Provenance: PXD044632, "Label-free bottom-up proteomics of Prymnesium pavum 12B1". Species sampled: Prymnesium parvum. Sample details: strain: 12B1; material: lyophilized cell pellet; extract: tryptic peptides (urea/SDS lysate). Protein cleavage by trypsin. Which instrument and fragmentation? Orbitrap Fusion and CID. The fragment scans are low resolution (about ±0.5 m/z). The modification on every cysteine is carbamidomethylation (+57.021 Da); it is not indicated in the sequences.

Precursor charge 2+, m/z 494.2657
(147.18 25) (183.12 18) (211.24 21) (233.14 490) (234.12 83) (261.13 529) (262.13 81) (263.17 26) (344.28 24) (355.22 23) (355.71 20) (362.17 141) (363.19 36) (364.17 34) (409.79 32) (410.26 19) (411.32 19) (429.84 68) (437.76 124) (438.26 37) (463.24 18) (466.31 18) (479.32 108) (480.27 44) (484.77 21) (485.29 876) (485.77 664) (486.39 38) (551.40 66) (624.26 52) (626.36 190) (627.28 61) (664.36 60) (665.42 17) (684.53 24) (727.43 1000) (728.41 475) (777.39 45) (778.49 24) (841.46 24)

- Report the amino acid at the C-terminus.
  Lysine (K).

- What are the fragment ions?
  147.18,y1
233.14,a2
261.13,b2
344.28,b3-H2O
355.22,y6-H2O 2+
362.17,b3
363.19,b3 isotope
479.32,y4
480.27,y4 isotope
485.29,precursor-H2O 2+
626.36,y5
627.28,y5 isotope
727.43,y6
728.41,y6 isotope
841.46,b7

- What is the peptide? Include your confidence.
  FLTFGQFK (0.95)